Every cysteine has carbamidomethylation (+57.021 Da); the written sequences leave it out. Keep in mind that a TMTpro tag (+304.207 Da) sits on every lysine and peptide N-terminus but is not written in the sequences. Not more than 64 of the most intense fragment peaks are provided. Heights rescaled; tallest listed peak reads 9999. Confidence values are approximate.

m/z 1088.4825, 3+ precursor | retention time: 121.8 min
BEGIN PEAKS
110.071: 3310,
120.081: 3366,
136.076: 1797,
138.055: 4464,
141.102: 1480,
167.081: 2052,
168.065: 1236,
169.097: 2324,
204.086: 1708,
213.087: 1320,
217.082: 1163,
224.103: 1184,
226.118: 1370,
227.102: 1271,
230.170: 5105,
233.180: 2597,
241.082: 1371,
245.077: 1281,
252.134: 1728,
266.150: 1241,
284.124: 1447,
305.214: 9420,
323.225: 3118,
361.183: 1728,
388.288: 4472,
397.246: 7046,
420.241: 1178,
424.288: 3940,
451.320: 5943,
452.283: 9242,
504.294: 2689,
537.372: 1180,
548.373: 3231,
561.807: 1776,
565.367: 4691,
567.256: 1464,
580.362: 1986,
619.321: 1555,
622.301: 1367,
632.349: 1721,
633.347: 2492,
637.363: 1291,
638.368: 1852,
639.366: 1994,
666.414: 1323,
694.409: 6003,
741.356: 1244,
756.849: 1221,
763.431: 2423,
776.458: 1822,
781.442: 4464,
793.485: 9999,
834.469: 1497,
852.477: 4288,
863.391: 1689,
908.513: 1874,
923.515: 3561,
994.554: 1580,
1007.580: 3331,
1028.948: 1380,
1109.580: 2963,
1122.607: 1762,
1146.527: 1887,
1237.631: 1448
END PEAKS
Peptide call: FLESAAADFS[Phospho]DEDEDDDVDGREK
Probability: 99%
PTMs: phosphorylation on S10
Formula: C122[13C]14H206N29[15N]4O57P
Explained intensity: 62%
Backbone bonds with an ion: 17 of 22
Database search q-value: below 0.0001
Protein match: Striatin (STRN, O43815)
Position in protein: 236-258
Taxon: Homo sapiens
Neutral mass: 3262.426 Da
Order not fixed by the main ion series: F9-D11, E12-D13, E14-D15, G20-R21
Identified fragments:
BEGIN PEAKS
110.071: 3310 "n/a",
120.081: 3366 "imm F",
136.076: 1797 "n/a",
138.055: 4464 "n/a",
141.102: 1480 "n/a",
167.081: 2052 "n/a",
168.065: 1236 "n/a",
169.097: 2324 "n/a",
204.086: 1708 "n/a",
213.087: 1320 "n/a",
217.082: 1163 "internal-ES",
224.103: 1184 "n/a",
226.118: 1370 "n/a",
227.102: 1271 "n/a",
230.170: 5105 "n/a",
233.180: 2597 "n/a",
241.082: 1371 "n/a",
245.077: 1281 "internal-DE",
252.134: 1728 "n/a",
266.150: 1241 "n/a",
284.124: 1447 "n/a",
305.214: 9420 "whole tag",
323.225: 3118 "n/a",
361.183: 1728 "n/a",
388.288: 4472 "n/a",
397.246: 7046 "y(4)(2+)",
420.241: 1178 "n/a",
424.288: 3940 "a(1)",
451.320: 5943 "y(1)",
452.283: 9242 "b(1)",
504.294: 2689 "y(6)(2+)",
537.372: 1180 "a(2)",
548.373: 3231 "n/a",
561.807: 1776 "y(7)(2+)",
565.367: 4691 "b(2)",
567.256: 1464 "n/a",
580.362: 1986 "y(2)",
619.321: 1555 "y(8)(2+)",
622.301: 1367 "n/a",
632.349: 1721 "n/a",
633.347: 2492 "n/a",
637.363: 1291 "n/a",
638.368: 1852 "n/a",
639.366: 1994 "n/a",
666.414: 1323 "a(3)",
694.409: 6003 "b(3)",
741.356: 1244 "y(10)(2+)",
756.849: 1221 "n/a",
763.431: 2423 "b(4)-H2O",
776.458: 1822 "y(4)-NH3",
781.442: 4464 "b(4)",
793.485: 9999 "y(4)",
834.469: 1497 "b(5)-H2O",
852.477: 4288 "b(5)",
863.391: 1689 "y(12)(2+)",
908.513: 1874 "y(5)",
923.515: 3561 "b(6)",
994.554: 1580 "b(7)",
1007.580: 3331 "y(6)",
1028.948: 1380 "y(15)-H3PO4(2+)",
1109.580: 2963 "b(8)",
1122.607: 1762 "y(7)",
1146.527: 1887 "n/a",
1237.631: 1448 "y(8)"
END PEAKS

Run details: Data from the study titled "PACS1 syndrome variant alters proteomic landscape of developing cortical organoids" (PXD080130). Organism of origin: Homo sapiens. Recorded for this sample: material: cortical organoids. The protease here was trypsin. Measured on Orbitrap Fusion Lumos (HCD).